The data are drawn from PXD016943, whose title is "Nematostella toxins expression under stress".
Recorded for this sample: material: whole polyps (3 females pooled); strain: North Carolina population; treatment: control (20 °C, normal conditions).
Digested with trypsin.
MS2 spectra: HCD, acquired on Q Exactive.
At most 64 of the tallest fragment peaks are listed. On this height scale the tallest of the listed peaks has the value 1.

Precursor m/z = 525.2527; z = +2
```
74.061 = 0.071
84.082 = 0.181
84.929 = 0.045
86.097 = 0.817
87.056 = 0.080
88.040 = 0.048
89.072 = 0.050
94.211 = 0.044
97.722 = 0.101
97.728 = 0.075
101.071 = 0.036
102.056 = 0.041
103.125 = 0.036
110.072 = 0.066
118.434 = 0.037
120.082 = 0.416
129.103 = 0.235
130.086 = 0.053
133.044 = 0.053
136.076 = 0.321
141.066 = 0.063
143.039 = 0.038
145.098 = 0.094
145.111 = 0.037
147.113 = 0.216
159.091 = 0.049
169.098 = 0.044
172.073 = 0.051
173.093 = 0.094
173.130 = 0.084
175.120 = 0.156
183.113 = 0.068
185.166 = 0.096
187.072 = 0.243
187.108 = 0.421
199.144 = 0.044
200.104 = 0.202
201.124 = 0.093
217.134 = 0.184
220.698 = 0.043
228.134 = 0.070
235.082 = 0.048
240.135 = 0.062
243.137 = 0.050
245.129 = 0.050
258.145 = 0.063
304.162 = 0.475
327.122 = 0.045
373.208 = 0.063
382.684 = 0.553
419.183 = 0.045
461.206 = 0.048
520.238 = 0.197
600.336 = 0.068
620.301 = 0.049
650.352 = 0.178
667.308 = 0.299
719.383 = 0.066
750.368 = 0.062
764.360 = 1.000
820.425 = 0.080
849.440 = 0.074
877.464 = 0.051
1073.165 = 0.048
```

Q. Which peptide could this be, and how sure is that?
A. ADVPFTDER [99%]

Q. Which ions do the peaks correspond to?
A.
- imm. T, 74.061
- imm. D, 88.040
- imm. E, 102.056
- imm. F, 120.082
- y1, 175.120
- b2, 187.072
- a3, 258.145
- y2, 304.162
- y6^2, 382.684
- int(PFTD), 461.206
- y4, 520.238
- y5, 667.308
- y6, 764.360

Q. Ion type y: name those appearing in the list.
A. y1, y2, y4, y5 and y6.

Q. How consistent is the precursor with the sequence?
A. Referenced to the computed m/z of 525.2485, the error is +7.9 ppm.

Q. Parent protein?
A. Glutathione transferase (NEMVEDRAFT_v1g192646, A7SR87), residues 26 to 34.

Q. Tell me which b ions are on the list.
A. b2.